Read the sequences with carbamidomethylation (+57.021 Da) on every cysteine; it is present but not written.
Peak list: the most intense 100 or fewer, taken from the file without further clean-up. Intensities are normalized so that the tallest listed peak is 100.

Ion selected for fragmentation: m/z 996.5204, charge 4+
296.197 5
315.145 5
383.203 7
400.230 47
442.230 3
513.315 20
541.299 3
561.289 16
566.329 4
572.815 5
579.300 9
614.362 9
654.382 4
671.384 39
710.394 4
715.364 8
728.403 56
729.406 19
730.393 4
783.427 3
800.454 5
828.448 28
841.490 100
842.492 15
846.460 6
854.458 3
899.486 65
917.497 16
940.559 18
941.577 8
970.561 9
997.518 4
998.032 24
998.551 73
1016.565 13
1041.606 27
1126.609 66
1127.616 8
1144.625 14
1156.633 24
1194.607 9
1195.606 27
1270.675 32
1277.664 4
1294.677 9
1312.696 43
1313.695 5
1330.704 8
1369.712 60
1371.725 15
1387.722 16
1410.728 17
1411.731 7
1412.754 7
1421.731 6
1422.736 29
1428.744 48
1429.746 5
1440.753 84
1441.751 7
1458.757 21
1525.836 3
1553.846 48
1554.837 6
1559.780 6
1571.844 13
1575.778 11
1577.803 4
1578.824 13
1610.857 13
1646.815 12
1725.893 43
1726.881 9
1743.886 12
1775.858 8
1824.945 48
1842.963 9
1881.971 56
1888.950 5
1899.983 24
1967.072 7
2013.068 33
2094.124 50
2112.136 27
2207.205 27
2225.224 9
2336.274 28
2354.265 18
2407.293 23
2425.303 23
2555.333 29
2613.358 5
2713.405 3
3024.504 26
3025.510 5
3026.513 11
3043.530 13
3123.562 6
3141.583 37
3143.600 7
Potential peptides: no peptide assigned

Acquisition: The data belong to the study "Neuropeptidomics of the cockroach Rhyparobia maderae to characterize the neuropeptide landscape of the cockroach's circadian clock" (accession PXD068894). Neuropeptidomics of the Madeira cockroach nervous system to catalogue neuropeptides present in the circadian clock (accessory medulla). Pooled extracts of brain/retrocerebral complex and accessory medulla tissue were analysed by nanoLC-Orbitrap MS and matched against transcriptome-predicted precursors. Conditions of this sample: organism: Rhyparobia maderae; material: brain and retrocerebral complex; health: healthy adult male; extract: 50% methanol, 1% formic acid. The protein sample was treated with trypsin for digestion. Note that the instrument was Q Exactive Plus.